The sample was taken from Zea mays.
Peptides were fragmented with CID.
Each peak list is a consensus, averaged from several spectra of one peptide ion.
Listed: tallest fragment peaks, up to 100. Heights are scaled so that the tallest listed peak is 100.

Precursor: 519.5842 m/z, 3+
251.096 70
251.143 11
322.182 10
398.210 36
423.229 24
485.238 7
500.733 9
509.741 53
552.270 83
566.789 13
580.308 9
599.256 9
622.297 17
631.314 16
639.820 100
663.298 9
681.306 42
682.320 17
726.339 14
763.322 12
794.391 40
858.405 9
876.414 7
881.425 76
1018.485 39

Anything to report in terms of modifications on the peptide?
The answer is no.

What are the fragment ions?
- a2, 251.096
- LH internal, 251.143
- y2, 322.182
- FLH internal, 398.210
- y3, 423.229
- FLHS internal, 485.238
- y8-H2O++, 500.733
- y8++, 509.741
- y4, 552.270
- y10-NH3++, 631.314
- y10++, 639.820
- y5-H2O, 663.298
- y5, 681.306
- y5 iso1, 682.320
- b6, 763.322
- y6, 794.391
- b7-H2O, 858.405
- b7, 876.414
- y7, 881.425
- y8, 1018.485

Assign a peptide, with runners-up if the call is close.
DYFLHSLEETFR
Probability: 0.99
Close rivals: n/a

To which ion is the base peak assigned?
m/z 639.820: y10++, the last 10 residues (FLHSLEETFR), charge 2+.

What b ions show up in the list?
b6 and b7.

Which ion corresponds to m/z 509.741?
The peak at m/z 509.741 is the ion y8++, which here means the last 8 residues (HSLEETFR), charge 2+.

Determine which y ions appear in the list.
y2, y3, y4, y5, y6, y7, y8 and y10.